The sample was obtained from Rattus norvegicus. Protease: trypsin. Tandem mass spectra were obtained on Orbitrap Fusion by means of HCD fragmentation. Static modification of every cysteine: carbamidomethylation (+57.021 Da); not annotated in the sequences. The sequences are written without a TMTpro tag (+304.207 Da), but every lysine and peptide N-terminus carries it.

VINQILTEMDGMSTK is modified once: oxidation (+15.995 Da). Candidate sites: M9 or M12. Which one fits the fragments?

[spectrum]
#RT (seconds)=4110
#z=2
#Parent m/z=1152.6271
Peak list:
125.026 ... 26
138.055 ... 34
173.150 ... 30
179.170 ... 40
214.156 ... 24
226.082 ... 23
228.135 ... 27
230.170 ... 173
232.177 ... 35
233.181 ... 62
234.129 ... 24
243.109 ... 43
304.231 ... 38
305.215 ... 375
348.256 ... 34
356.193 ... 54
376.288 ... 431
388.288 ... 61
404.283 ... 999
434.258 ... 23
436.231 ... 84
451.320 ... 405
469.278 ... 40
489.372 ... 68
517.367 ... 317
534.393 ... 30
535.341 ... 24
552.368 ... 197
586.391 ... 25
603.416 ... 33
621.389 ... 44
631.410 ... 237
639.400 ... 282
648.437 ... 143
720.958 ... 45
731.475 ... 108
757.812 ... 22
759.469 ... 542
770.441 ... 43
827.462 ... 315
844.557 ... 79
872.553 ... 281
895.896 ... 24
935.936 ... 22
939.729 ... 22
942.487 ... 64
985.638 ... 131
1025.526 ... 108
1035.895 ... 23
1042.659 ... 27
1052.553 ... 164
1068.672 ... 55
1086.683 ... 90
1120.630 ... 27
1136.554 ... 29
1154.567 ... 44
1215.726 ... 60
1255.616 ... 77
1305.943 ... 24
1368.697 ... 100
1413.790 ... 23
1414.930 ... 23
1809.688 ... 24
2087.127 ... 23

The residue carrying it is M9: VINQILTEM(+15.99)DGMSTK. Compatible with y4 at 770.441 and y5 at 827.462: M9. Not compatible: M12.

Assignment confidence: 0.99
Ions assigned:
404.283: b1
759.469: b4
376.288: a1
451.320: y1
305.215: intact tag
517.367: b2
827.462: y5
639.400: y3
872.553: b5
631.410: b3
552.368: y2
985.638: b6
731.475: a4
1025.526: y7-CH4SO
1368.697: y10-CH4SO
1086.683: b7
844.557: a5
1255.616: y9-CH4SO
489.372: a2
942.487: y6
1215.726: b8
1068.672: b7-H2O
356.193: internal INQ
621.389: y3-H2O
1154.567: y8-CH4SO
243.109: internal NQ
770.441: y4
469.278: internal INQI
603.416: a3
1120.630: precursor-CH4SO²⁺
228.135: internal IN
535.341: y2-NH3
1413.790: b10-CH4SO